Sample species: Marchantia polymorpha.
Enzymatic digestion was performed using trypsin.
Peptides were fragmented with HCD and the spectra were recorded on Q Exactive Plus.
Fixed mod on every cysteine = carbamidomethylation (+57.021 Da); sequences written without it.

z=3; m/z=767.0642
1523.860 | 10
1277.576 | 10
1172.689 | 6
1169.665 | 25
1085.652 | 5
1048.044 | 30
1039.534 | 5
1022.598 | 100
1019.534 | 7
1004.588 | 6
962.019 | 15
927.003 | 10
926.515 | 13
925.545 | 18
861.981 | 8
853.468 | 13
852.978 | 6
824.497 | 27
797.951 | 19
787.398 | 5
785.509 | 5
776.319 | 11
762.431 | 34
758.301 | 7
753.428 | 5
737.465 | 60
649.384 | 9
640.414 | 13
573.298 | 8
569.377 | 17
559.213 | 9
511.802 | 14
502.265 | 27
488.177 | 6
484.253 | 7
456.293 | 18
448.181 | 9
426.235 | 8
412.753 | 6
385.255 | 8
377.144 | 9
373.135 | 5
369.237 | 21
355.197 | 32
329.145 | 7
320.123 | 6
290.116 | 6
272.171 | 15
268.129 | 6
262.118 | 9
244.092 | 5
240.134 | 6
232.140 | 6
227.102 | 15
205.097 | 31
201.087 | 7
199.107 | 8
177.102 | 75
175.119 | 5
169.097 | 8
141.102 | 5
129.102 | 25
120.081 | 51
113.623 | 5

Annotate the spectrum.
* 175.119 = y1 +R
* 272.171 = y2 +P
* 385.255 = y3 +I
* 456.293 = y4 +A
* 569.377 = y5 +L
* 640.414 = y6 +A
* 737.465 = y7 +P
* 369.237 = y7^2+
* 824.497 = y8 +S
* 412.753 = y8^2+
* 925.545 = y9 +T
* 1022.598 = y10 +P
* 511.802 = y10^2+
* 1169.665 = y11 +F
* 649.384 = y12^2+ +K
* 1523.860 = y14 +PE
* 762.431 = y14^2+
* 797.951 = y15^2+ +A
* 861.981 = y16^2+ +Q
* 962.019 = y18^2+ +AE
* 1019.534 = y19^2+ +D
* 1048.044 = y20^2+ +G
* 205.097 = b2 +GF
* 262.118 = b3 +G
* 377.144 = b4 +D
* 448.181 = b5 +A
* 776.319 = b8 +EQA
* 1277.576 = b12
* 1004.588 = y10-H2O
* 753.428 = y14-H2O^2+
* 852.978 = y16-H2O^2+
* 853.468 = y16-NH3^2+
* 1039.534 = y20-NH3^2+
* 559.213 = b6-H2O
* 177.102 = a2
* 141.102 = internal AP-CO
* 169.097 = internal AP
* 199.107 = internal PT
* 201.087 = internal AE
* 227.102 = internal PE
* 244.092 = internal GDA
* 320.123 = internal FGD
* 329.145 = internal AEQ
* 355.197 = internal PEK
* 373.135 = internal GDAE
* 426.235 = internal APEK
* 502.265 = internal PEKF
* 120.081 = F immonium

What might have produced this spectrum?
  GFGDAEQAPEKFPTSPALAIPR, confident